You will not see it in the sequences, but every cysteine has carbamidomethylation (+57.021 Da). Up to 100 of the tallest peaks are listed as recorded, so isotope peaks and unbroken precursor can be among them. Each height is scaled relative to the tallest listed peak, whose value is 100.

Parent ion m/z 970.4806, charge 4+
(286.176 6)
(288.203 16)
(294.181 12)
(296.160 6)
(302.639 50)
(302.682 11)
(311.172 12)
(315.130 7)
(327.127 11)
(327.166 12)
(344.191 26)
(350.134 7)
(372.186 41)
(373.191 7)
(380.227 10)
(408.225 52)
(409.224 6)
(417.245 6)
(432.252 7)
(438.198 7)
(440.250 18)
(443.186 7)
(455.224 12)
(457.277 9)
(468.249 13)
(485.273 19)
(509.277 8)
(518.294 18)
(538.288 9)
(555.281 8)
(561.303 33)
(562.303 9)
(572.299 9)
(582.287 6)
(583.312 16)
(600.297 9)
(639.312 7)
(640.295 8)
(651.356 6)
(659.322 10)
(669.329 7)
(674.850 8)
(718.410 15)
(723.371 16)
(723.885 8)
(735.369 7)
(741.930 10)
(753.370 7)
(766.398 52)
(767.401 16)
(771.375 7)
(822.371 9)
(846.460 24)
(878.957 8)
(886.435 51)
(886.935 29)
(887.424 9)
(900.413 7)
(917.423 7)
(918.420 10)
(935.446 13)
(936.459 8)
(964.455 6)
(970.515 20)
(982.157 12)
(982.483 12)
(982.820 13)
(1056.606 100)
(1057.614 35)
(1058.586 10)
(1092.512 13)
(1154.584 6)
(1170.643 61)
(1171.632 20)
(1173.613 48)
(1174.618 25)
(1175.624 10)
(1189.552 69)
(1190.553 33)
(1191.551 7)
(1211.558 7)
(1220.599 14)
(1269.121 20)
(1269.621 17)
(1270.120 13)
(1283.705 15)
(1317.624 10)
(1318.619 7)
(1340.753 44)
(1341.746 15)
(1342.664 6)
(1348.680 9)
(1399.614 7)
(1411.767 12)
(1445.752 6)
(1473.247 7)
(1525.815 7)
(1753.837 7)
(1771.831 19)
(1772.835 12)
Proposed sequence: SGNLLSDFTPPVNPPTEIIDPNDKKPETWDEREK (confidence 90%)
Modified residues: none | Molecular formula: C171H264N44O59 | Monoisotopic mass: 3877.9010 Da | Mass error: -2.0 ppm | Cleavages seen: 13 of 33 | Protein match: Calnexin (EmuJ_000875100, A0A068YFY2) | Residues: 249-282 | Protein's organism: Echinococcus multilocularis | Stretches of unproven order: S1-L4, D7-T9, P10-N13, P15-D20, P21-D23, E27-D30, R32-K34
Peak assignments: 432.252 y3, 561.303 y4, 1092.512 y8, 1189.552 y9, 1317.624 y10, 659.322 y10(2+), 1445.752 y11, 723.371 y11(2+), 1771.831 y14, 886.435 y14(2+), 1220.599 y20(2+), 1269.121 y21(2+), 982.157 y25(3+), 372.186 b4, 485.273 b5, 572.299 b6, 935.446 b9, 1342.664 b13, 1753.837 y14-H2O, 468.249 b5-NH3, 555.281 b6-NH3, 669.329 b7-H2O, 917.423 b9-H2O, 918.420 b9-NH3, 344.191 a4, 457.277 a5, 294.181 int(PPV), 296.160 int(TPP), 311.172 int(PVN), 327.127 int(DPN), 350.134 int(SDF), 408.225 int(PPVN), 455.224 int(PNDK), 538.288 int(PPTEI), 373.191 b4 iso1, 562.303 y4 iso1, 886.935 y14(2+) iso1, 982.483 y25(3+) iso1, 982.820 y25(3+) iso2, 1190.553 y9 iso1, 1191.551 y9 iso2, 1269.621 y21(2+) iso1, 1270.120 y21(2+) iso2, 1318.619 y10 iso1, 1772.835 y14 iso1

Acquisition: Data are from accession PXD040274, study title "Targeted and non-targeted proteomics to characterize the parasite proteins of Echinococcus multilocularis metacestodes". organism=Echinococcus multilocularis. The sample: material: metacestode vesicle tissue; method: nanoLC C18, Q Exactive, data-dependent label-free. Proteolysis was carried out with trypsin. Fragment ions were generated by HCD.